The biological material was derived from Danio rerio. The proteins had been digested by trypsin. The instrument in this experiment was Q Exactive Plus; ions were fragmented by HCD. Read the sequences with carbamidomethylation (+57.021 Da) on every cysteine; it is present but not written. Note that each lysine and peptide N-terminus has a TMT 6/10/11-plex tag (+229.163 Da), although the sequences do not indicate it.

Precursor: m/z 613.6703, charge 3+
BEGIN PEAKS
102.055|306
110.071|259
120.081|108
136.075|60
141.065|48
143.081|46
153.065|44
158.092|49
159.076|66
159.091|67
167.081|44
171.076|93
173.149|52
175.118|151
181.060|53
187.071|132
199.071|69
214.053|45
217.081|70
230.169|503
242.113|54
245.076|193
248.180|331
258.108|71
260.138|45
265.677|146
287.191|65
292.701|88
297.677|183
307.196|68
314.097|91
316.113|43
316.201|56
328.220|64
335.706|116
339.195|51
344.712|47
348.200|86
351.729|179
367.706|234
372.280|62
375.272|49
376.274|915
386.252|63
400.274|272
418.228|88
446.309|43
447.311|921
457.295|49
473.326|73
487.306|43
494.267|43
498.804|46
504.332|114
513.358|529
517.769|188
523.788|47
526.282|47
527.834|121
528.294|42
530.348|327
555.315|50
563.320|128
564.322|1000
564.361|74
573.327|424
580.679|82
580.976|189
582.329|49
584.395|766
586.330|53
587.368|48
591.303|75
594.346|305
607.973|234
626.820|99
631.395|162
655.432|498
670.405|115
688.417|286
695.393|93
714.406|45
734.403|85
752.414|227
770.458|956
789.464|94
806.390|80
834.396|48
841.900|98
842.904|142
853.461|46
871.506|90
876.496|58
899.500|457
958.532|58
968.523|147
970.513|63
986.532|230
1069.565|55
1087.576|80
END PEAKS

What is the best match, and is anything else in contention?
#1 GILAADESTGTM[Oxidation]AK (near certain)

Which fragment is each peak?
imm(E) at 102.055, int. TG-18 at 141.065, int. AA at 143.081, int. TG at 159.076, int. AD at 187.071, int. ES-18 at 199.071, int. ES at 217.081, whole tag at 230.169, int. DE at 245.076, int. AAD at 258.108, y3-64^2+ at 265.677, b1 at 287.191, y3^2+ at 297.677, int. ADE at 316.113, y4-64^2+ at 316.201, y4-18^2+ at 339.195, y4^2+ at 348.200, y5-18^2+ at 367.706, a2 at 372.280, y1 at 376.274, b2 at 400.274, y6-18^2+ at 418.228, y2 at 447.311, b3 at 513.358, y3-64 at 530.348, b4 at 584.395, y3 at 594.346, y4-64 at 631.395, b5 at 655.432, y5-64 at 688.417, y4 at 695.393, y5-18 at 734.403, y5 at 752.414, b6 at 770.458, y6-64 at 789.464, y6 at 853.461, a7 at 871.506, y7-64 at 876.496, b7 at 899.500, a8 at 958.532, b8-18 at 968.523, b8 at 986.532, b9-18 at 1069.565, b9 at 1087.576

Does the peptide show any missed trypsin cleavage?
No site was missed.